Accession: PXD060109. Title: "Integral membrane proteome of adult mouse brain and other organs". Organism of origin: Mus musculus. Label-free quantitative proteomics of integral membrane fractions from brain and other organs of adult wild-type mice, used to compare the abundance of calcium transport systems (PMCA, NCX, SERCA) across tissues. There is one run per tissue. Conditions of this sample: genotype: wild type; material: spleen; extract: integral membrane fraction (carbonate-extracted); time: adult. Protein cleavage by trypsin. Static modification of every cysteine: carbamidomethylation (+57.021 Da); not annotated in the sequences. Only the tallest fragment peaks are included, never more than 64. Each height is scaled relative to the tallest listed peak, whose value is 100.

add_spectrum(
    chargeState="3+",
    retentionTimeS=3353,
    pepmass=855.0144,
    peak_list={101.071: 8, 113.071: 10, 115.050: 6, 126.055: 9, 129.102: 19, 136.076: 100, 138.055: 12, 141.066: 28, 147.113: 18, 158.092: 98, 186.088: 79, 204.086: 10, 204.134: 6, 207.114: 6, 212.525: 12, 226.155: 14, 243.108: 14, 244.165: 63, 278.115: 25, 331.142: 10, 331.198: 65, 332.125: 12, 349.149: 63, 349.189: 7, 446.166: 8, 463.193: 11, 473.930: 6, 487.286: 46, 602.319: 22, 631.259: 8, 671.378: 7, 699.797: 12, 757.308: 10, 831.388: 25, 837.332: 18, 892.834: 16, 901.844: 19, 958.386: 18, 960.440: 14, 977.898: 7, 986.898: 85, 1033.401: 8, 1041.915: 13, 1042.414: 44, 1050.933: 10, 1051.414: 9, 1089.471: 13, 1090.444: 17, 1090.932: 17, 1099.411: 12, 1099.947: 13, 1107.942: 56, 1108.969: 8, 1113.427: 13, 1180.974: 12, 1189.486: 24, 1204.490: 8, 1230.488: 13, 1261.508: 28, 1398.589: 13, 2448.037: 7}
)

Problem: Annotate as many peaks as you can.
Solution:
m/z 147.113: y1
m/z 244.165: y2
m/z 331.198: y3
m/z 487.286: y5
m/z 602.319: y6
m/z 831.388: y9
m/z 960.440: y10
m/z 1089.471: y11
m/z 1204.490: y12
m/z 1261.508: y13
m/z 631.259: y13 2+
m/z 1398.589: y14
m/z 699.797: y14 2+
m/z 757.308: y15 2+
m/z 837.332: y16 2+
m/z 901.844: y17 2+
m/z 958.386: y18 2+
m/z 986.898: y19 2+
m/z 1050.933: y20 2+
m/z 1107.942: y21 2+
m/z 1189.486: y22 2+
m/z 186.088: b2
m/z 349.149: b3
m/z 463.193: b4
m/z 129.102: y1-H2O
m/z 226.155: y2-H2O
m/z 892.834: y17-H2O 2+
m/z 977.898: y19-H2O 2+
m/z 1041.915: y20-H2O 2+
m/z 1042.414: y20-NH3 2+
m/z 1099.411: y21-NH3 2+
m/z 1180.974: y22-NH3 2+
m/z 331.142: b3-H2O
m/z 332.125: b3-NH3
m/z 446.166: b4-NH3
m/z 1033.401: b9-NH3
m/z 158.092: a2
m/z 115.050: int(GG)
m/z 243.108: int(NQ)
m/z 278.115: int(YN)
m/z 101.071: imm(Q)
m/z 136.076: imm(Y)

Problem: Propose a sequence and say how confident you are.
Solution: NAYNQGLECDHGDEEGGDDGVSPK, confident

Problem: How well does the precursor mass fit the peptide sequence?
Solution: The theoretical value, m/z 855.0140, yields a relative error of +0.5 ppm.

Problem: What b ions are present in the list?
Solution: b2, b3 and b4.